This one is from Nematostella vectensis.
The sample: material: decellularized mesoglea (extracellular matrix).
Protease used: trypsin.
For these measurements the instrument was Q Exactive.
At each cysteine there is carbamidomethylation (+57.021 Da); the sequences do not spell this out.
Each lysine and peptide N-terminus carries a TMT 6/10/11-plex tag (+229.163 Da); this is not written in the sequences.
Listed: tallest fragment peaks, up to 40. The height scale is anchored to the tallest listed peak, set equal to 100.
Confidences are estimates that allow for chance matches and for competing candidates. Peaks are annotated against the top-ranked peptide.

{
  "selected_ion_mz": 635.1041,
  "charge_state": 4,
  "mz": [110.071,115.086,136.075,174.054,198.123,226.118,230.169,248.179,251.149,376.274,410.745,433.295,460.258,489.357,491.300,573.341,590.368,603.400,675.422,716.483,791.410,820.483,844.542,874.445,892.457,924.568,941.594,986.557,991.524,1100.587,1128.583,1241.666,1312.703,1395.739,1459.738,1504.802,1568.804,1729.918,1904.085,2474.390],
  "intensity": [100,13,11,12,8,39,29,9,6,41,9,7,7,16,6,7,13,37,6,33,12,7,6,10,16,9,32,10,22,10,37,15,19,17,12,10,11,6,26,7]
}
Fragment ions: {"y1": 376.274, "y2": 489.357, "y3": 603.400, "y4": 716.483, "y5": 844.542, "y6": 941.594, "b2": 460.258, "b3": 573.341, "b4": 791.410, "b5": 892.457, "b6": 991.524, "b7": 1128.583, "b8": 1241.666, "b9": 1312.703, "b10": 1459.738, "y6-NH3": 924.568, "b5-H2O": 874.445, "b10-CH4SO": 1395.739, "a7": 1100.587, "int PQ-CO": 198.123, "int PQ": 226.118, "int HL": 251.149, "immonium H": 110.071, "whole tag": 230.169}
Suggested sequence: TELW[+31.9898]TVHLAM[+15.9949]HPQINLK
Confidence: very likely, 85%
Could also be: another sequence or form, long shot, 15%
Calculated mass: 2536.3878 Da
Matched intensity: 77%
Backbone bonds with an ion: 15 of 16
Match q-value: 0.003
Species: Nematostella vectensis
Precursor neutral mass: 2536.387 Da